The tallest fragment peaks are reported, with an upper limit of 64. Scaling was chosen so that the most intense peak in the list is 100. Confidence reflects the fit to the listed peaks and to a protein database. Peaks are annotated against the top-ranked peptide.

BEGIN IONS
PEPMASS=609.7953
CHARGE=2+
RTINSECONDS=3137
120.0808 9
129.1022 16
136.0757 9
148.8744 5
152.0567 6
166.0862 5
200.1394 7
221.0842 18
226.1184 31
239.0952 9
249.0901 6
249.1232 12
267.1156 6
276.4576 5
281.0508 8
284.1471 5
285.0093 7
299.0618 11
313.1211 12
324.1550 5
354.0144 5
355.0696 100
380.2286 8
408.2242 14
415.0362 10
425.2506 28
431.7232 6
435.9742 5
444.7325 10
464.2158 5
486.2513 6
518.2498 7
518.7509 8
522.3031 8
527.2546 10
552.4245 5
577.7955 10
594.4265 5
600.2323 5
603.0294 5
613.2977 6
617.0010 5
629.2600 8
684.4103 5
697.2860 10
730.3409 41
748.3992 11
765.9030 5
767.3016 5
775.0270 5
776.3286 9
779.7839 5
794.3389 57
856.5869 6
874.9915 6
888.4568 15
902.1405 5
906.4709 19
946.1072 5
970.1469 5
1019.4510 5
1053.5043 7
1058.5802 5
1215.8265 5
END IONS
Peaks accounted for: {"Imm-F": 120.0808, "y1": 166.0862, "b2": 200.1394, "y2-64": 249.1232, "y2": 313.1211, "PPE internal": 324.1550, "b4-17": 408.2242, "b4": 425.2506, "b9-18^2": 444.7325, "b10-18^2": 518.2498, "b10-18^2 iso1": 518.7509, "b5": 522.3031, "b10^2": 527.2546, "precursor-64^2": 577.7955, "y5": 600.2323, "PPEGTM[+15.9949] internal": 629.2600, "y6": 697.2860, "y7-64": 730.3409, "b7": 748.3992, "y7-18": 776.3286, "y7": 794.3389, "b9-18": 888.4568, "b9": 906.4709, "y9": 1019.4510, "b10": 1053.5043}
Candidate sequences:
* KAPQPPEGTM[+15.9949]F [99%]
Modifications: oxidation on M10
Elemental formula: C54H83N13O17S
Mass error: +0.8 ppm
Explained intensity: 47%
Bond coverage: 7 of 10
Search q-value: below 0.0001
Stretches of unproven order: K1-A2, P3-Q4, G8-T9

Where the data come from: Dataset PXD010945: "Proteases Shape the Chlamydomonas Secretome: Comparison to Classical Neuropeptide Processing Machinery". The sample is from Chlamydomonas reinhardtii. Protease: trypsin. Mass spectrometer: Orbitrap Fusion.